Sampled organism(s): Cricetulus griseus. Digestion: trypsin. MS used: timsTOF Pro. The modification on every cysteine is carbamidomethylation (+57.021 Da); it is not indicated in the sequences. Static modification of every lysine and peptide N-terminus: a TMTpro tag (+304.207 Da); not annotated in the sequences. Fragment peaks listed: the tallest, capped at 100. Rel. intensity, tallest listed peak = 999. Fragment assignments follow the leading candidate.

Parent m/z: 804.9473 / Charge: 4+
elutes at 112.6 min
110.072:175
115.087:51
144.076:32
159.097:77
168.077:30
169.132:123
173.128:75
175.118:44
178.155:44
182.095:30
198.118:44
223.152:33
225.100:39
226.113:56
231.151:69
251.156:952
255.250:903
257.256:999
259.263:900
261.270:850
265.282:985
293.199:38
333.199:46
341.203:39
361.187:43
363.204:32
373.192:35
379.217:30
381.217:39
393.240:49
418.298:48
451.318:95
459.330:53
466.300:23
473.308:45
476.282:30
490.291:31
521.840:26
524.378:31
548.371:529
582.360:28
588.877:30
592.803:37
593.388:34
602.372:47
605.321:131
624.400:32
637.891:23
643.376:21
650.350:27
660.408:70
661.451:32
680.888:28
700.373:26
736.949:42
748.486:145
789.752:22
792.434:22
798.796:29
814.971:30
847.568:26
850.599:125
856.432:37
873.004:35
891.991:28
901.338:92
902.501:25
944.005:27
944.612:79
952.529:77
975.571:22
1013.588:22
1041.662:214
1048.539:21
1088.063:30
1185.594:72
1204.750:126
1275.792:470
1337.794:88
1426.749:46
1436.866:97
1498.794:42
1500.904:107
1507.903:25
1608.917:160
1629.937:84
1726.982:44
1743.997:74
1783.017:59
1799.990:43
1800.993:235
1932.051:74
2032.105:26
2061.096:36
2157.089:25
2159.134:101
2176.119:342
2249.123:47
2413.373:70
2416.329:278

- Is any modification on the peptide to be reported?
  No modification to report.

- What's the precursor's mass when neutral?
  3215.760 Da = 4 × (m/z − 1.00728).

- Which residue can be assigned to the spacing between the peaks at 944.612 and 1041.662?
  Peak-to-peak difference 97.050; matches proline (P), residue mass 97.053.

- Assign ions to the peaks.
  451.318 is y1 +K; 548.371 is y2 +P; 661.451 is y3 +L; 748.486 is y4 +S; 847.568 is y5 +V; 944.612 is y6 +P; 1041.662 is y7 +P; 643.376 is y9^2 +ED; 418.298 is b1 +L; 850.599 is b2 +K; 1204.750 is b5 +PQE; 1275.792 is b6 +A; 1500.904 is b8 +PQ; 1629.937 is b9 +E; 1743.997 is b10 +N; 1800.993 is b11 +G; 1932.051 is b12 +M; 2061.096 is b13 +E; 2176.119 is b14 +D; 1185.594 is b16^2 +PP; 700.373 is y10-17^2; 1726.982 is b10-17; 1783.017 is b11-18; 891.991 is b11-18^2

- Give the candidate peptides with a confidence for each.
  LKPQEAPQENGMEDPPVSLPK (0.99)

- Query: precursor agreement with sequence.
  Expected m/z 804.9493; deviation -2.5 ppm.

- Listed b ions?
  b1, b2, b5, b6, b8, b9, b10, b11, b12, b13, b14 and b16.

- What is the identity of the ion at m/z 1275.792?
  The ion observed at m/z 1275.792 is b6. It represents the first 6 residues (LKPQEA), charge 1+.

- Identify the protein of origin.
  Nucleolar protein 56 (Nop56, G3H451), residues 486 to 506.